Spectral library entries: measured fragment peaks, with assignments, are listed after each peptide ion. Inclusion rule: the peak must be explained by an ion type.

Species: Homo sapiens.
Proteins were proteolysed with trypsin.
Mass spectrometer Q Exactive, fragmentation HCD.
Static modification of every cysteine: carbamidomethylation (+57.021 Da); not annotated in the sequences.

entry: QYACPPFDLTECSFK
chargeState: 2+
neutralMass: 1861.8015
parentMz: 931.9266
masses: [1340.63, 670.82, 363.17, 264.14, 1243.59, 133.04, 292.13, 136.08, 129.10, 346.15, 884.43, 1571.69, 147.12, 274.12, 1500.67, 1322.64, 541.25, 771.35, 999.45, 622.30, 345.16]
heights: [100, 45, 39, 25, 24, 23, 21, 16, 15, 15, 15, 13, 13, 11, 11, 10, 10, 9, 9, 8, 7]
ion: ["y11", "y11²⁺", "b3", "a2", "y10", "imm(C(cam))", "b2", "imm(Y)", "y1-H2O", "b3-NH3", "y7", "y13", "y1", "b2-H2O", "y12", "y11-H2O", "y4", "y6", "y8", "y10²⁺", "b3-H2O"]
ID confidence: 90%

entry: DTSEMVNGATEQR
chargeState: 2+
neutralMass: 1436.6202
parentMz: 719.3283
masses: [775.38, 874.45, 1005.49, 661.33, 217.08, 175.12, 415.15, 433.16, 189.09, 199.07, 533.27, 286.10, 303.18, 758.36, 1134.54, 604.32, 1221.58, 102.06, 101.07, 104.05, 564.21, 857.41, 988.45, 432.22, 258.11, 405.17]
heights: [100, 66, 46, 44, 42, 30, 23, 23, 22, 21, 21, 20, 16, 14, 14, 12, 12, 12, 10, 10, 9, 9, 7, 7, 6, 6]
ion: ["y7", "y8", "y9", "y6", "b2", "y1", "b4-H2O", "b4", "a2", "b2-H2O", "y4", "b3-H2O", "y2", "y7-NH3", "y10", "y5", "y11", "imm(E)", "imm(Q)", "imm(M)", "b5", "y8-NH3", "y9-NH3", "y3", "int. EQ", "a4"]
ID confidence: 99%

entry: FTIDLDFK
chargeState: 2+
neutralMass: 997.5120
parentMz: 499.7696
masses: [86.10, 120.08, 294.19, 221.13, 750.41, 129.10, 637.33, 84.08, 851.45, 147.11, 249.13, 522.30, 409.21, 231.12, 74.06, 88.04]
heights: [100, 69, 17, 17, 14, 12, 12, 11, 9, 8, 7, 5, 5, 4, 4, 4]
ion: ["imm(L/I)", "imm(F)", "y2", "a2", "y6", "y1-H2O", "y5", "imm(K-NH3)", "y7", "y1", "b2", "y4", "y3", "b2-H2O", "imm(T)", "imm(D)"]
ID confidence: 99%